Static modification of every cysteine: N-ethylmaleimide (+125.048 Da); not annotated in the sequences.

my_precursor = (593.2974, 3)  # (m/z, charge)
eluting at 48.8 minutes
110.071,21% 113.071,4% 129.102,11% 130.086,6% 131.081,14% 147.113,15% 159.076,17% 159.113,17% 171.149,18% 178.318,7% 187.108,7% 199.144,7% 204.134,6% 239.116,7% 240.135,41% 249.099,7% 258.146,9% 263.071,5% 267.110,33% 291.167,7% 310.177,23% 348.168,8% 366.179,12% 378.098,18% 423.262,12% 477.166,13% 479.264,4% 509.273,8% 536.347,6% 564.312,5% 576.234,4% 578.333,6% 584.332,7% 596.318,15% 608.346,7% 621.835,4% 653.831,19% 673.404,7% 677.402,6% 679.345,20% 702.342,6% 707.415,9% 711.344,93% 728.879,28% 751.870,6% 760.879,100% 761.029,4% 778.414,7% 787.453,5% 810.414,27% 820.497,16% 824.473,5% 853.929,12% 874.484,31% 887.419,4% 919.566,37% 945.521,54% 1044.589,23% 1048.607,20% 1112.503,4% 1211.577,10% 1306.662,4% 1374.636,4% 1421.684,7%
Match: ASVVDDM[+15.9949]VASNHLLYK [99%]
Modified residues: oxidation on M7
Chemical formula: C77H124N20O26S
Theoretical neutral mass: 1776.8716 Da
Precursor mass error: -0.7 ppm
Matched intensity: 74%
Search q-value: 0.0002
Peak labels:
110.071	immonium H
129.102	y1-H2O
130.086	y1-NH3
131.081	a2
147.113	y1
159.076	b2
159.113	internal SV-CO
171.149	internal VV-CO
187.108	internal SV
199.144	internal VV
240.135	b3-H2O
258.146	b3
263.071	internal DM[+15.9949]
310.177	y2
378.098	internal DDM[+15.9949]
423.262	y3
477.166	internal VDDM[+15.9949]
536.347	y4
596.318	y10(2+)
621.835	y11-CH4SO(2+)
653.831	y11(2+)
673.404	y5
679.345	y12-CH4SO(2+)
702.342	y12-H2O(2+)
711.344	y12(2+)
728.879	y13-CH4SO(2+)
751.870	y13-H2O(2+)
760.879	y13(2+)
778.414	y14-CH4SO(2+)
787.453	y6
810.414	y14(2+)
853.929	y15(2+)
874.484	y7
945.521	y8
1044.589	y9
1306.662	y11
1421.684	y12

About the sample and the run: The study covers Yarrowia lipolytica and Rhodotorula toruloides. Conditions of this sample: strain: IFO0880; material: cells; method: label-free data-dependent acquisition, Orbitrap Fusion Lumos. The proteins had been digested by trypsin. MS2 fragmentation method: HCD.